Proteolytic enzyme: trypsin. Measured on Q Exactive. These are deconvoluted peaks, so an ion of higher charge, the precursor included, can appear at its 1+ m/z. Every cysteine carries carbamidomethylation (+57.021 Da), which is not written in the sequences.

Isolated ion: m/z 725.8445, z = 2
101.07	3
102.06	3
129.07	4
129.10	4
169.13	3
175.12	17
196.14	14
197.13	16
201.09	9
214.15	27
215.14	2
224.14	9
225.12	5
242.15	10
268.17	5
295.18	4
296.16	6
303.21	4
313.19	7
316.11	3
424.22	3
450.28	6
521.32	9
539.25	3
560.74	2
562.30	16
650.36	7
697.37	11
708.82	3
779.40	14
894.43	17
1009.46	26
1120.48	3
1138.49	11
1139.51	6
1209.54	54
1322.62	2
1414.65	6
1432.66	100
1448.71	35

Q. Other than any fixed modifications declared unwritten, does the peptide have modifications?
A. No.

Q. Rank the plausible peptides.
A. QLAEDDEEAFKR (secure)

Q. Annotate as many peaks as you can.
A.
- a1, 101.07
- Imm-E, 102.06
- y1, 175.12
- internal AE, 201.09
- a2, 214.15
- b2-H2O, 224.14
- b2-NH3, 225.12
- b2, 242.15
- b3-H2O, 295.18
- b3-NH3, 296.16
- y2, 303.21
- b3, 313.19
- internal AED, 316.11
- b4-H2O, 424.22
- y3, 450.28
- y4, 521.32
- b5-H2O, 539.25
- y9-H2O++, 560.74
- y5, 650.36
- y6, 779.40
- y7, 894.43
- y8, 1009.46
- y9-H2O, 1120.48
- y9, 1138.49
- y10, 1209.54
- y11, 1322.62

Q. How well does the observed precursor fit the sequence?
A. Computed m/z 725.8441, giving +0.6 ppm error.